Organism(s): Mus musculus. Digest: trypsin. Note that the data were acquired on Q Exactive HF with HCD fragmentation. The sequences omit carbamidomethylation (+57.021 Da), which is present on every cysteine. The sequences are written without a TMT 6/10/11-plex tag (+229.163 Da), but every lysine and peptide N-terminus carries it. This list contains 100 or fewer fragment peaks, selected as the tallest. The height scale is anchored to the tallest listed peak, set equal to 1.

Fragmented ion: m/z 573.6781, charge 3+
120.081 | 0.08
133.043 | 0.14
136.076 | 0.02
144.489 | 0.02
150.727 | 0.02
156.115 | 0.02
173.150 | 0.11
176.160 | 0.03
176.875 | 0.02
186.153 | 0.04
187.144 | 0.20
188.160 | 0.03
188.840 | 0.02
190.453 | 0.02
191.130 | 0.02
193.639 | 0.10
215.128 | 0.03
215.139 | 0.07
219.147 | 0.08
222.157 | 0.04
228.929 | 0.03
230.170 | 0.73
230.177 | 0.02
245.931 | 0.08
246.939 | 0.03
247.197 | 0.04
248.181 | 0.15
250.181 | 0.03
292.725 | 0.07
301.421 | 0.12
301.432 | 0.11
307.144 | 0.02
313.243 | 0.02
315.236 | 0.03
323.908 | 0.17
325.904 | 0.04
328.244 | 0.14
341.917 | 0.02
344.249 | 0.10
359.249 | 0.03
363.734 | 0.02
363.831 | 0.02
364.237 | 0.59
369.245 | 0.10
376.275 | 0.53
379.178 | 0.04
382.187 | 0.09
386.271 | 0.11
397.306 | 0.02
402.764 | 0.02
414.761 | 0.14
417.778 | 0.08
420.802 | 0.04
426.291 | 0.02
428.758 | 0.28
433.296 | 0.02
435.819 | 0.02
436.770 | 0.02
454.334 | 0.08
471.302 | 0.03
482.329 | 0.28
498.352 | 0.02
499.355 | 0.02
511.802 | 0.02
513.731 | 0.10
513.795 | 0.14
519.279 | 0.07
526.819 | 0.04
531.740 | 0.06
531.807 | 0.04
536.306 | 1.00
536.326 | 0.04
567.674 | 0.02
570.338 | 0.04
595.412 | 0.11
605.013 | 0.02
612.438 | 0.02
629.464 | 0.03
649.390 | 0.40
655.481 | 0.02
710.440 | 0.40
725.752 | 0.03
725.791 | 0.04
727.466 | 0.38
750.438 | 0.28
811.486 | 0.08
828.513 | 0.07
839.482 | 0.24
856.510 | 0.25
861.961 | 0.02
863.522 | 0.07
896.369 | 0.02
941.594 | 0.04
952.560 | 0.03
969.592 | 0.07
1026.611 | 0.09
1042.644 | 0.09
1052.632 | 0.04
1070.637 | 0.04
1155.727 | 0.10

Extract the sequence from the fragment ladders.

Converting the precursor at m/z 573.6781 (3+) to neutral mass gives 1718.012 Da.

y series from the C-terminal end, starting value H2O + H+ (19.018):
y1 376.275: +357.257 = K(+229.16)
y2 536.306: +160.031 = C(+57.02)
y3 649.390: +113.084 = L/I
y4 750.438: +101.048 = T
y5 863.522: +113.084 = L/I
The whole peptide (MH+) lies 855.50 above the last y ion, matching a gap that this step does not resolve

Reading the b ions from the N-terminus, with a proton (1.007) as the start:
b1 386.271: +385.264 = R with the terminal +229.16
b2 499.355: +113.084 = L/I
b3 612.438: +113.083 = L/I
b4 727.466: +115.028 = D
b5 856.510: +129.044 = E
b6 969.592: +113.082 = L/I
b7 1070.637: +101.045 = T
From the end of the b ladder to the whole peptide (MH+, less water): 630.37 = a gap that this step does not resolve

With a calculated mass of 1718.017 Da, RILDELTLCK is the matched peptide. The steps do not tell L from I, so the letters chosen there are not shown by the ladders.

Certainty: 0.99
Marked peaks: y1 +K = 376.275; y2 +C = 536.306; y3 +L = 649.390; y4 +T = 750.438; y5 +L = 863.522; b1 +R = 386.271; b1++ = 193.639; b2 +I = 499.355; b2++ = 250.181; b3 +L = 612.438; b4 +D = 727.466; b4++ = 364.237; b5 +E = 856.510; b5++ = 428.758; b6 +L = 969.592; b7 +T = 1070.637; y1-NH3 = 359.249; y2-NH3 = 519.279; b2-NH3 = 482.329; b3-NH3 = 595.412; b4-NH3 = 710.440; b5-NH3 = 839.482; b6-NH3 = 952.560; b7-H2O = 1052.632; b7-H2O++ = 526.819; a5 = 828.513; a6 = 941.594; a7 = 1042.644; parent-H2O+++ = 567.674; LT-CO internal = 187.144; LT internal = 215.139; imm C(cam) = 133.043; cleaved tag = 230.170